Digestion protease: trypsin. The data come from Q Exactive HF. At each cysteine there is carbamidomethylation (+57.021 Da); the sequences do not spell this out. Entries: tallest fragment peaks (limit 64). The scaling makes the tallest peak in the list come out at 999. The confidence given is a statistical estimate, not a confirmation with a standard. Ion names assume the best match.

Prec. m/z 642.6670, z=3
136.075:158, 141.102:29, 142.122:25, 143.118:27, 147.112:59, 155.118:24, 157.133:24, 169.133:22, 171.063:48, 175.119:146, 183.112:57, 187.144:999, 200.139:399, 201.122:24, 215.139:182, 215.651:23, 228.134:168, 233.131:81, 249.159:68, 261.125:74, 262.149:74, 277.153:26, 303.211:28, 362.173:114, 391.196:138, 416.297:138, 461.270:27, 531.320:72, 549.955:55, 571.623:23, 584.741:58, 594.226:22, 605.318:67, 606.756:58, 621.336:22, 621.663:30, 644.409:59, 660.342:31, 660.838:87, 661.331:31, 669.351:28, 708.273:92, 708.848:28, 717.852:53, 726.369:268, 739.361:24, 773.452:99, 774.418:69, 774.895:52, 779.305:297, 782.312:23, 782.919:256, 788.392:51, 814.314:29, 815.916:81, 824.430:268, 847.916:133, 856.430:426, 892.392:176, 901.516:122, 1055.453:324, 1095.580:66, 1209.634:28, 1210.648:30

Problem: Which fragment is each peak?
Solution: 175.119 [y1], 303.211 [y2], 416.297 [y3], 531.320 [y4], 644.409 [y5], 773.452 [y6], 901.516 [y7], 1095.580 [y9], 1209.634 [y10], 605.318 [y10(2+)], 669.351 [y11(2+)], 726.369 [y12(2+)], 782.919 [y13(2+)], 856.430 [y14(2+)], 215.139 [b2], 362.173 [b3], 200.139 [y3-NH3(2+)], 660.342 [y11-H2O(2+)], 660.838 [y11-NH3(2+)], 717.852 [y12-NH3(2+)], 824.430 [y14-CH4SO(2+)], 847.916 [y14-NH3(2+)], 187.144 [a2], 621.336 [precursor-CH4SO(3+)], 228.134 [internal-LN], 233.131 [internal-IM(+15.99)-CO], 261.125 [internal-IM(+15.99)], 1210.648 [y10 isotope]

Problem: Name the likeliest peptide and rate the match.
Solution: TIM(+15.99)LNQNGHQEIDIKR
How sure: 0.99
Other contenders: -

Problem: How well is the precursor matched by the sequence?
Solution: Against the calculated m/z of 642.6669, the error is +0.1 ppm.

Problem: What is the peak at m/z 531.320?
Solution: m/z 531.320 is y4: the last 4 residues (DIKR), charge 1+.

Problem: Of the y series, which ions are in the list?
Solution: y1, y2, y3, y4, y5, y6, y7, y9, y10, y11, y12, y13 and y14.